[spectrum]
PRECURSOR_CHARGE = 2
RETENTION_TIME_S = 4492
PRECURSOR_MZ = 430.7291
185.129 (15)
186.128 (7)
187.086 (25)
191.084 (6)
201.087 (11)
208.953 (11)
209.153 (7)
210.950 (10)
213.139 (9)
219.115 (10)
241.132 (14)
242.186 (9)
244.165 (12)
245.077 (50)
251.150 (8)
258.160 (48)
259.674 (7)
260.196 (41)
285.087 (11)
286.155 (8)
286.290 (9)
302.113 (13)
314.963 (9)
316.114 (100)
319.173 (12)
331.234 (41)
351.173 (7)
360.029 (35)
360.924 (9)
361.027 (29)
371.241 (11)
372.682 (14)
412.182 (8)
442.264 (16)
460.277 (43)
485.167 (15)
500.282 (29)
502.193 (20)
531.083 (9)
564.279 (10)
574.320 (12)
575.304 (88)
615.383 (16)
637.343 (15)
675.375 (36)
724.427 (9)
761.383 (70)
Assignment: VWDEALK (confident)
Mods: none; Share of listed intensity explained: 50%; Neutral mass: 859.444 Da; Residues whose order the peaks leave open: L6-K7
Interpreted peaks: 316.114 = internal DEA, 575.304 = y5, 761.383 = y6, 258.160 = a2, 460.277 = y4, 331.234 = y3, 260.196 = y2, 502.193 = internal WDEA, 442.264 = y4-H2O, 372.682 = y6-NH3++, 242.186 = y2-H2O, 286.155 = b2

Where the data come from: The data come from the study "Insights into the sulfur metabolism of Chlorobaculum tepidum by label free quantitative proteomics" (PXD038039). Organism: Chlorobaculum tepidum TLS. Recorded for this sample: material: whole cell lysate; time: 20 hours post incubation. Digestion enzyme: trypsin. Fragmentation was done with HCD.